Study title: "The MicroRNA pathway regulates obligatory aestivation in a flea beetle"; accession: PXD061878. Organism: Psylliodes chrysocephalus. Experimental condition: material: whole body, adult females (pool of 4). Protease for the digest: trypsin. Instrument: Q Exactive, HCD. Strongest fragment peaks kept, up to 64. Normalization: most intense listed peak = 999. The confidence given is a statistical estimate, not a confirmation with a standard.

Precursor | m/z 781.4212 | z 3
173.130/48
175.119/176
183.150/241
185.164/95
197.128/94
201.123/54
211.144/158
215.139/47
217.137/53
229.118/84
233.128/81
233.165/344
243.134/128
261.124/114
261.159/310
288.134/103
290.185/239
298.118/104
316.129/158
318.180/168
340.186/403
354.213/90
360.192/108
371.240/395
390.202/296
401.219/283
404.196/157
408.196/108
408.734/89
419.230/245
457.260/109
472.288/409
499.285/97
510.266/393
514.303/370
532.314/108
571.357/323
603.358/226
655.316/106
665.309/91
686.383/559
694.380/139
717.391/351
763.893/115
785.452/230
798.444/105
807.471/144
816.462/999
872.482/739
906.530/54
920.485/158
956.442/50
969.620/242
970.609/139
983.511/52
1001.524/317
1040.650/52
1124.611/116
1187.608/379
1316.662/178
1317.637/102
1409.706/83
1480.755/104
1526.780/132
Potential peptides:
1) [+57.0215]-IFTIANVPIEWESVDVTPVR, probability 70%
Precursor neutral mass: 2341.242 Da
Ions assigned:
173.130/48 VT-CO internal
175.119/176 y1
183.150/241 PI-CO internal
185.164/95 unassigned
197.128/94 VP internal
201.123/54 VT internal
211.144/158 PI internal
215.139/47 TI internal
217.137/53 unassigned
229.118/84 unassigned
233.128/81 unassigned
233.165/344 unassigned
243.134/128 IE internal
261.124/114 unassigned
261.159/310 unassigned
288.134/103 EW-CO internal
290.185/239 a2
298.118/104 EW-H2O internal
316.129/158 EW internal
318.180/168 b2
340.186/403 PIE internal
354.213/90 y3-NH3
360.192/108 unassigned
371.240/395 y3
390.202/296 unassigned
401.219/283 b3-H2O
404.196/157 unassigned
408.196/108 unassigned
408.734/89 unassigned
419.230/245 b3
457.260/109 unassigned
472.288/409 y4
499.285/97 unassigned
510.266/393 unassigned
514.303/370 b4-H2O
532.314/108 b4
571.357/323 y5
603.358/226 b5
655.316/106 unassigned
665.309/91 unassigned
686.383/559 y6
694.380/139 unassigned
717.391/351 b6
763.893/115 y13²⁺
785.452/230 y7
798.444/105 b7-H2O
807.471/144 unassigned
816.462/999 b7
872.482/739 y8
906.530/54 unassigned
920.485/158 unassigned
956.442/50 unassigned
969.620/242 unassigned
970.609/139 unassigned
983.511/52 y9-H2O
1001.524/317 y9
1040.650/52 unassigned
1124.611/116 unassigned
1187.608/379 y10
1316.662/178 y11
1317.637/102 unassigned
1409.706/83 unassigned
1480.755/104 unassigned
1526.780/132 y13